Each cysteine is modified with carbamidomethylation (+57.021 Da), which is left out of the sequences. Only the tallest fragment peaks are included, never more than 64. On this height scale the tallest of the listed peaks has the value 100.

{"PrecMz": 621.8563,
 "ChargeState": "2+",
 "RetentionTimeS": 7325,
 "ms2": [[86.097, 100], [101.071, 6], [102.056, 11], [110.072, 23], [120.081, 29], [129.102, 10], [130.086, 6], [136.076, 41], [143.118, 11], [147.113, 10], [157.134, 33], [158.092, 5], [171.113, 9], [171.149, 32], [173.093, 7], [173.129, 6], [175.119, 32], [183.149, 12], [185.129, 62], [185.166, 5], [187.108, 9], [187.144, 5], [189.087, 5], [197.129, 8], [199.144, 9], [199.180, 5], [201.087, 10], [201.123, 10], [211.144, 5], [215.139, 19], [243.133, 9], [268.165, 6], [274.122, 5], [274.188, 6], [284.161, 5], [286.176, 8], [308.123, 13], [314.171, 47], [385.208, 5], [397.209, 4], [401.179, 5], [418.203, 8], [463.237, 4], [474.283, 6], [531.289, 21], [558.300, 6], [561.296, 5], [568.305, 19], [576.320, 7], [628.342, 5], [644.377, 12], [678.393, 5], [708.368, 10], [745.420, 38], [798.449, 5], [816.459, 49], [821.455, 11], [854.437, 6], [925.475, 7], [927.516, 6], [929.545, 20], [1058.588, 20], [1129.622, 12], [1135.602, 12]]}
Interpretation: IAEIATILNER
Posterior probability: 0.99
Other contenders: none close
Mods: none; Theoretical neutral mass: 1241.6980 Da; Precursor mass error: +0.1 ppm; Intensity explained: 58%; Cleavages seen: 9 of 10; Protein match: Conserved secreted protein (CELE_K02F2.5, O44983); Residues: 184-194; Protein's organism: Caenorhabditis elegans; Residues whose order the peaks leave open: N9-E10
Ions assigned: 175.119 is y(1) +R | 418.203 is y(3) +NE | 531.289 is y(4) +L | 644.377 is y(5) +I | 745.420 is y(6) +T | 816.459 is y(7) +A | 929.545 is y(8) +I | 1058.588 is y(9) +E | 1129.622 is y(10) +A | 185.129 is b(2) +IA | 314.171 is b(3) +E | 158.092 is y(1)-NH3 | 401.179 is y(3)-NH3 | 798.449 is y(7)-H2O | 157.134 is a(2) | 286.176 is a(3) | 173.093 is internal-AT | 187.144 is internal-TI-CO | 197.129 is internal-TI-H2O | 201.087 is internal-AE | 215.139 is internal-TI | 243.133 is internal-EI | 385.208 is internal-AEIA | 86.097 is imm(L/I) | 102.056 is imm(E)

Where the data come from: Species listed for the study: Caenorhabditis elegans and Homo sapiens. Digestion was done with trypsin. Instrument: Q Exactive HF, HCD.